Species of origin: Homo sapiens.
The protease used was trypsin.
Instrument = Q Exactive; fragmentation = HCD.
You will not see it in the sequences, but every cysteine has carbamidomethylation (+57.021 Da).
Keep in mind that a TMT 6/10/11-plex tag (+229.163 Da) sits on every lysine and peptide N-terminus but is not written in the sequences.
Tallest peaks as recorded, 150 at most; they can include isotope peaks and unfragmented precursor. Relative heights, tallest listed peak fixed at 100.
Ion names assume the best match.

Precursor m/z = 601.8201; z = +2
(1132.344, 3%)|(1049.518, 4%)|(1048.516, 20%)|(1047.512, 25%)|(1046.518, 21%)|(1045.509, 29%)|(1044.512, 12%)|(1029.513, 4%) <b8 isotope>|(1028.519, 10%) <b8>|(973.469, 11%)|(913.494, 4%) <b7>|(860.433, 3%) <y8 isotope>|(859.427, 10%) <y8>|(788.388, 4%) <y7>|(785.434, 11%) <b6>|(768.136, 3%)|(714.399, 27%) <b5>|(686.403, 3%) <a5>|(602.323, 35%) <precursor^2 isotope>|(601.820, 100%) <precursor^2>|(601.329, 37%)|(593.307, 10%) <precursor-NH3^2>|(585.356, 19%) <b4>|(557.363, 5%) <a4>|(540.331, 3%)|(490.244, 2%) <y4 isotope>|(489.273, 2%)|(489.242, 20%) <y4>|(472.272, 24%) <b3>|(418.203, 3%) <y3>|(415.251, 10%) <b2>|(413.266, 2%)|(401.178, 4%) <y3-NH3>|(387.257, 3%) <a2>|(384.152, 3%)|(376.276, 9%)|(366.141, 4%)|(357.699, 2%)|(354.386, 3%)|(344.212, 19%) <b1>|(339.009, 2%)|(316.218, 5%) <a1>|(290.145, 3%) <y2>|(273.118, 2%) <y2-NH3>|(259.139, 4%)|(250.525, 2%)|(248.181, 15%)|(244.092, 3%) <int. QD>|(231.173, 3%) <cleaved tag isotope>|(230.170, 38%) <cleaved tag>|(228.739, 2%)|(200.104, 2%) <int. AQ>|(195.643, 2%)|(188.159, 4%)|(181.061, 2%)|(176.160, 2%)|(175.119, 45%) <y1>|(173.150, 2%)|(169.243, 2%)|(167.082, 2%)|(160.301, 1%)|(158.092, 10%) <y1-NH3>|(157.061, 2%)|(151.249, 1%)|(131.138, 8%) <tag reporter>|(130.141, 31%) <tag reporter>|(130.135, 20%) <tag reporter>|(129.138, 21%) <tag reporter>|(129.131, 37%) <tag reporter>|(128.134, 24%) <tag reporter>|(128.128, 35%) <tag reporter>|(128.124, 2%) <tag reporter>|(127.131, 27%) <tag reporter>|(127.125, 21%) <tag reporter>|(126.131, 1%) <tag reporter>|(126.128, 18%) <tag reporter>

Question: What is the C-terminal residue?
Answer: Arginine [R].

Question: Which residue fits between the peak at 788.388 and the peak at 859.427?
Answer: The residue mass of alanine (A) is 71.037, which matches the gap of 71.039.

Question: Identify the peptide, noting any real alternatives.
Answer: NAGIEAQDR (0.99)

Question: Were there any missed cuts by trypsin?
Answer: Zero.

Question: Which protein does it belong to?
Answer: Isoform 2 of Synaptopodin (SYNPO, Q8N3V7-2), residues 670 to 678.